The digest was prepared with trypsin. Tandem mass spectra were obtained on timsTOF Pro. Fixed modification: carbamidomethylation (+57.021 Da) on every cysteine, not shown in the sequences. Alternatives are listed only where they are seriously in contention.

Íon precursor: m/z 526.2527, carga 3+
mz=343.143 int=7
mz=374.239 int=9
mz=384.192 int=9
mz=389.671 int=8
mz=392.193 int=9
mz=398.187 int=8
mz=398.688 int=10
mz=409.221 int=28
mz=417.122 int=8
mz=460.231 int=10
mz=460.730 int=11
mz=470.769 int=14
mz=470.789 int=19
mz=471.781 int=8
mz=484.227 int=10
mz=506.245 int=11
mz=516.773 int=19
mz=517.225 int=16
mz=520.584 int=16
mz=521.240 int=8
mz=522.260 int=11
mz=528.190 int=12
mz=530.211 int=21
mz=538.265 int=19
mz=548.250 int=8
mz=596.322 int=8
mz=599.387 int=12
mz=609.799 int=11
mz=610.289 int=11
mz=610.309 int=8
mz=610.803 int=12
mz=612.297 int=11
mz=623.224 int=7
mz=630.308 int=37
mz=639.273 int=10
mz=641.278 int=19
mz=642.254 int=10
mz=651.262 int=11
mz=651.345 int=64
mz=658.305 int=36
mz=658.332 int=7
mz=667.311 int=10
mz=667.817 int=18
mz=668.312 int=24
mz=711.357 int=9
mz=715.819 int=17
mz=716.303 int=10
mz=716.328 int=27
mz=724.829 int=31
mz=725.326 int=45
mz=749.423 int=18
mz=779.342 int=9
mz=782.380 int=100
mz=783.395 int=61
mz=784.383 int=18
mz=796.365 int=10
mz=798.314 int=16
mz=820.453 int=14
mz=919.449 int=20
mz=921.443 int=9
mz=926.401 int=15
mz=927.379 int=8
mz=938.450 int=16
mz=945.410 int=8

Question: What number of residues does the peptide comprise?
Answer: Number of residues: 13.

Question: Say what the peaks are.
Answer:
y(3): 409.221
y(4): 538.265
y(5): 651.345
y(6): 782.380
y(7): 919.449
y(7)^2: 460.231
y(8)^2: 516.773
y(10)^2: 609.799
y(11)^2: 667.311
y(12)^2: 724.829
b(6): 658.305
b(7)^2: 398.187
b(8): 926.401
y(3)-NH3: 392.193
y(4)-NH3: 521.240
y(12)-H2O^2: 715.819
y(12)-NH3^2: 716.303
b(5)-NH3: 528.190
b(6)-NH3: 641.278
b(7)-NH3^2: 389.671
a(6): 630.308
precursor-NH3^3: 520.584
y(7)^2 isotope: 460.730
y(12)^2 isotope: 725.326

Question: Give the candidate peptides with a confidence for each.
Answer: KDN[Deamidated]GELHMIEAYR
Assignment confidence: good, 95%
Alternative assignments: none found

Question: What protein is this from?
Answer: glutamate dehydrogenase [NAD(P)(+)] (EDS130_LOCUS8213, A0A813XEH8, Adineta ricciae), residues 104 to 116; number of other genes with the same peptide: 6.

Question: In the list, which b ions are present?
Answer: b6, b7 and b8.

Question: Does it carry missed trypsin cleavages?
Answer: The chain stayed uncut after K1, which makes 1.